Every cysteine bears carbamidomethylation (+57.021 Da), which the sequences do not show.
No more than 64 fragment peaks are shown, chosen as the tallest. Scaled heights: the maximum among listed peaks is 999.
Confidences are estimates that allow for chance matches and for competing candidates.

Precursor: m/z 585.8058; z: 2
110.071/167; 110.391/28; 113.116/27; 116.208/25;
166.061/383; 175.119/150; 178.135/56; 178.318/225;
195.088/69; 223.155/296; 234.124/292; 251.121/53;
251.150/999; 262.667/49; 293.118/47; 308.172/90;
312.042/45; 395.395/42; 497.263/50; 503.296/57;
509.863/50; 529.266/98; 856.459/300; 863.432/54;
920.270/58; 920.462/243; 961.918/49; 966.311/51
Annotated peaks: 175.119 = y1; 503.296 = y4; 863.432 = y7; 920.462 = y8; 529.266 = y9++; 251.150 = b2; 308.172 = b3; 856.459 = y8-CH4SO; 497.263 = y9-CH4SO++; 223.155 = a2; 195.088 = internal HG; 110.071 = H immonium
Call: LHGM[+15.9949]NVNTIR 0.99
Mods: oxidation on M4
Elemental formula: C48H83N17O15S
Calculated mass: 1169.5975 Da
Precursor error: -0.4 ppm
Share of listed intensity explained: 63%
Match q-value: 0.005
Residues the ladder does not order: M4-V6, N7-I9

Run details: Species of origin: Xenopus laevis. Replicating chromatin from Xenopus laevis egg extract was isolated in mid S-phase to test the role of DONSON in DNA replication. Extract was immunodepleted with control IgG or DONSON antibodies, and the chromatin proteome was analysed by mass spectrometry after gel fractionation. Experimental condition: material: egg extract replicating chromatin; fraction: band 09. Cleaved with trypsin. These spectra were measured on Orbitrap Fusion Lumos.